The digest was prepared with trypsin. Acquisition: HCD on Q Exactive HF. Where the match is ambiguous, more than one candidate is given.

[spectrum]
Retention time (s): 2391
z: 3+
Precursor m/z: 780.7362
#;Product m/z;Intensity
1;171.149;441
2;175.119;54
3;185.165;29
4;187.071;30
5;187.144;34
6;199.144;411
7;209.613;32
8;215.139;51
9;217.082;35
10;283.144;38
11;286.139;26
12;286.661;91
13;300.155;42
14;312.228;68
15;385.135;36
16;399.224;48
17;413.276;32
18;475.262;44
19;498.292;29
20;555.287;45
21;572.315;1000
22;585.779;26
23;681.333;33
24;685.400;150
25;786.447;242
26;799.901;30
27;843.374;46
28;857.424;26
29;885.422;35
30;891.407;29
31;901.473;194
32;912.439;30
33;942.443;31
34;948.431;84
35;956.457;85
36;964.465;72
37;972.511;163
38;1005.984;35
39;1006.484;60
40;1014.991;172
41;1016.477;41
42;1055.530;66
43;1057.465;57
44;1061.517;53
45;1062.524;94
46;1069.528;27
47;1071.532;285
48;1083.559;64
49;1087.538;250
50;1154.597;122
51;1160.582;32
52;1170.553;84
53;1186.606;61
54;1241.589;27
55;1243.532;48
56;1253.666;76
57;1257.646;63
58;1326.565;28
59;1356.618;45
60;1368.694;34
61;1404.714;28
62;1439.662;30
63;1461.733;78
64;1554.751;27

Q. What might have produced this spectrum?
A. VVITSQNHGFAVDADTLPSNVR, 0.99

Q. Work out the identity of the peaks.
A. {"a2+": 171.149, "y1+": 175.119, "int DA": 187.071, "int IT-CO": 187.144, "b2+": 199.144, "int IT": 215.139, "int DT": 217.082, "int AVD": 286.139, "y5++": 286.661, "b3+": 312.228, "int TLPS": 399.224, "b4+": 413.276, "y4+": 475.262, "y5-NH3+": 555.287, "y5+": 572.315, "y6+": 685.400, "y7+": 786.447, "y15++": 799.901, "y8+": 901.473, "y17-NH3++": 912.439, "y18++": 964.465, "y9+": 972.511, "y19-H2O++": 1005.984, "y19-NH3++": 1006.484, "y19++": 1014.991, "y20-H2O++": 1062.524, "y10-H2O+": 1069.528, "y20++": 1071.532, "b10+": 1083.559, "y10+": 1087.538, "b11+": 1154.597, "y11+": 1186.606, "b12+": 1253.666, "y12+": 1257.646, "b13+": 1368.694, "y13+": 1404.714, "y14+": 1461.733, "b15+": 1554.751}